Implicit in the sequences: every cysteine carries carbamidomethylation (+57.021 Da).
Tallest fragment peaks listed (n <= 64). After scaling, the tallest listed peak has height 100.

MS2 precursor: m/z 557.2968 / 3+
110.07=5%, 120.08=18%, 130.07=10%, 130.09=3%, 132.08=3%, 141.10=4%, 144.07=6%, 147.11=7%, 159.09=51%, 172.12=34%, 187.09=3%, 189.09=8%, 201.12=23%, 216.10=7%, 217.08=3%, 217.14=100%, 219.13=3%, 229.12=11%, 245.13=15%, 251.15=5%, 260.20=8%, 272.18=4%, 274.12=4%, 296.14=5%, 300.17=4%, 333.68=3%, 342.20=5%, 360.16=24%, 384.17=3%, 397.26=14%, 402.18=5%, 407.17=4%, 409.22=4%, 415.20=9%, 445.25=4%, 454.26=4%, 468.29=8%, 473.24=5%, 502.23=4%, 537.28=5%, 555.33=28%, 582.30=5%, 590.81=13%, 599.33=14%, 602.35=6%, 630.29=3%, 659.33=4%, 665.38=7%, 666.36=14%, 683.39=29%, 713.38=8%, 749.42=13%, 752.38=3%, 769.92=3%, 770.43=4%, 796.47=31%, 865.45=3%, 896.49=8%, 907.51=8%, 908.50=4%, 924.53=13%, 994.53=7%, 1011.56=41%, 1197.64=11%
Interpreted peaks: 147.11 is y1, 260.20 is y2, 397.26 is y3, 468.29 is y4, 555.33 is y5, 683.39 is y6, 796.47 is y7, 924.53 is y8, 1011.56 is y9, 1197.64 is y10, 599.33 is y10²⁺, 713.38 is y12²⁺, 769.92 is y13²⁺, 245.13 is b2, 360.16 is b3, 473.24 is b4, 659.33 is b5, 130.09 is y1-NH3, 665.38 is y6-H2O, 666.36 is y6-NH3, 333.68 is y6-NH3²⁺, 907.51 is y8-NH3, 454.26 is y8-NH3²⁺, 994.53 is y9-NH3, 590.81 is y10-NH3²⁺, 217.14 is a2, 445.25 is a4, 201.12 is internal-ID-CO, 216.10 is internal-SQ, 229.12 is internal-ID, 251.15 is internal-HL, 272.18 is internal-IW-CO, 274.12 is internal-WS, 296.14 is internal-SAH, 300.17 is internal-IW, 342.20 is internal-IDI, 384.17 is internal-WSQ-H2O, 402.18 is internal-WSQ, 409.22 is internal-SAHL, 415.20 is internal-DIW, 502.23 is internal-DIWS, 110.07 is imm H, 159.09 is imm W, 770.43 is y13²⁺ M+1
Ranked matches:
1) MIDIWSQLQSAHLK [0.99]
Matched intensity: 80%
Backbone bonds with an ion: 13 of 13

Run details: The biological source of the sample is Homo sapiens. These are HCD spectra.